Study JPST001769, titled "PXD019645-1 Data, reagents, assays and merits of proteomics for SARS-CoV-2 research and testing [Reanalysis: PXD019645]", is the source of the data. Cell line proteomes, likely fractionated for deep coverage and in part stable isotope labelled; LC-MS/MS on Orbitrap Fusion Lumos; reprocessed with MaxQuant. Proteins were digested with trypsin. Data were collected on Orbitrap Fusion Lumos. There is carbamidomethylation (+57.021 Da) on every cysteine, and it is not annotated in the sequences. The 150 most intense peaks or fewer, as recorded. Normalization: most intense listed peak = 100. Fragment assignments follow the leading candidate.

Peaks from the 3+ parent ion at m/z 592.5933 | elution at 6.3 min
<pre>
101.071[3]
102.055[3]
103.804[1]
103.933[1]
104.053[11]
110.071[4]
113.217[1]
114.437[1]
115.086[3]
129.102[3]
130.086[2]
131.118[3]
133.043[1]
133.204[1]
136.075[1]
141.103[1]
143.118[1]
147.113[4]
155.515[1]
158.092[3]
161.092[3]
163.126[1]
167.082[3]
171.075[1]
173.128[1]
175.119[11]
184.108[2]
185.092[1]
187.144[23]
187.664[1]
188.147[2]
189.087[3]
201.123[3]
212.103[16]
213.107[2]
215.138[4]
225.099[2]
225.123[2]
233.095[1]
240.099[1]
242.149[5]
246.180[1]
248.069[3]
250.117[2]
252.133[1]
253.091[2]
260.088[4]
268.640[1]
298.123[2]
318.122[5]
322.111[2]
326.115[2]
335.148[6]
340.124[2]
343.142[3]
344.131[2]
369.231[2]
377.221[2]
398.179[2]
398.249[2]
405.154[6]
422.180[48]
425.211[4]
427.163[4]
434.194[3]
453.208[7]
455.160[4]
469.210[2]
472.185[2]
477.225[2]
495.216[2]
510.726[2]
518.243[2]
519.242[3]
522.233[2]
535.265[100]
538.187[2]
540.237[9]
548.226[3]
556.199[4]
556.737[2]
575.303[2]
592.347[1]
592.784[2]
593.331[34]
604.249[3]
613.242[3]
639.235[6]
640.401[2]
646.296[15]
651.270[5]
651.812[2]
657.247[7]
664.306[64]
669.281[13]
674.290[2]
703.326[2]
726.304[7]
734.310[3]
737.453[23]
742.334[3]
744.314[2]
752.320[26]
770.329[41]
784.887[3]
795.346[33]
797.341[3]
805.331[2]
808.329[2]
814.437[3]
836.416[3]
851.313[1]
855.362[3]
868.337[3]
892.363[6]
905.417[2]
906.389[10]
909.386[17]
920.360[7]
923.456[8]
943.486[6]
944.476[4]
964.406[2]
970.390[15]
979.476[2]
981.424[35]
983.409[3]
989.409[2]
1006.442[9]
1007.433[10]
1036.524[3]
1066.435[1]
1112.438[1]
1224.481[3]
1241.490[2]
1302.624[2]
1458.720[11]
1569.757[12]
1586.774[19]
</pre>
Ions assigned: 535.265 = y4 | 664.306 = y5 | 422.180 = y3 | 770.329 = b7 | 981.424 = b9 | 795.346 = y6 | 752.320 = b7-H2O | 909.386 = y7 | 212.103 = internal-PN | 646.296 = y5-H2O | 669.281 = b6 | 175.119 = y1 | 104.053 = imm M | 1006.442 = y8 | 540.237 = b5 | 453.208 = b4 | 335.148 = y2 | 405.154 = y3-NH3 | 892.363 = y7-NH3 | 318.122 = y2-NH3 | 651.270 = b6-H2O | 110.071 = imm H | 425.211 = a4 | 1224.481 = b11-NH3 | 201.123 = b2 | 548.226 = b10-NH3 2+ | 434.194 = b8 2+ | 742.334 = a7 | 102.055 = imm E | 343.142 = internal-PNM | 248.069 = internal-SC | 158.092 = y1-NH3 | 495.216 = y8-NH3 2+ | 964.406 = b9-NH3 | 253.091 = internal-DH | 184.108 = internal-PN-CO | 398.179 = y6 2+ | 522.233 = b5-H2O | 989.409 = y8-NH3 | 556.737 = b10 2+ | 340.124 = internal-SDH | 225.099 = internal-HS | 213.107 = internal-PN isotope | 472.185 = internal-PNME | 322.111 = internal-SDH-H2O | 173.128 = a2 | 133.043 = imm C(cam)
Proposed peptide: ISDHSETPNMELSCR - confident, 99%
Precursor mass error: -1.9 ppm
Order taken from the database: I1-S2, D3-H4